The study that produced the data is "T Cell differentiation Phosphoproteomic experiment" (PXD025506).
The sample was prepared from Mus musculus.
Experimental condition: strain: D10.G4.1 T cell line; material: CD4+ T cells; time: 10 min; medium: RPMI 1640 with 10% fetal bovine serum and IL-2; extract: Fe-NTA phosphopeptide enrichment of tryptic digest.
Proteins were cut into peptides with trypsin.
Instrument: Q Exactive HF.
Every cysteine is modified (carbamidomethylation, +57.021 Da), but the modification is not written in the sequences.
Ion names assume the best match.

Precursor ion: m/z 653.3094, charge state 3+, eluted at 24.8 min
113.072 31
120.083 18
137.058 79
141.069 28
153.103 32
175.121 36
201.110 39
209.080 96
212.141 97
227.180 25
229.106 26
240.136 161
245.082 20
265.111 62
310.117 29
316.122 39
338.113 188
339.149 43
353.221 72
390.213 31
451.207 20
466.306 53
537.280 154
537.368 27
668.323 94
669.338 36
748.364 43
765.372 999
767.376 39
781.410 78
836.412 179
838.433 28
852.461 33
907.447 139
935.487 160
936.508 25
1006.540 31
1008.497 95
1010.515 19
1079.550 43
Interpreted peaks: 175.121 is y1 +R | 390.213 is y3 +TN | 537.280 is y4 +F | 668.323 is y5 +M | 765.372 is y6 +P | 836.412 is y7 +A | 907.447 is y8 +A | 1008.497 is y9 +T | 1079.550 is y10 +A | 338.113 is b3 +S(+79.97)AV | 141.069 is b2-98 | 240.136 is b3-98 | 353.221 is b4-98 | 466.306 is b5-98 | 781.410 is b8-98 | 852.461 is b9-98 | 310.117 is a3 | 120.083 is imm(F)
Peptide call: S(+79.97)AVLLADEATAAPMFTNR (confidence 99%)
Elemental formula: C81H133N22O30PS; Error: +2.4 ppm; Intensity explained: 71%; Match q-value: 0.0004; Neutral mass: 1956.906 Da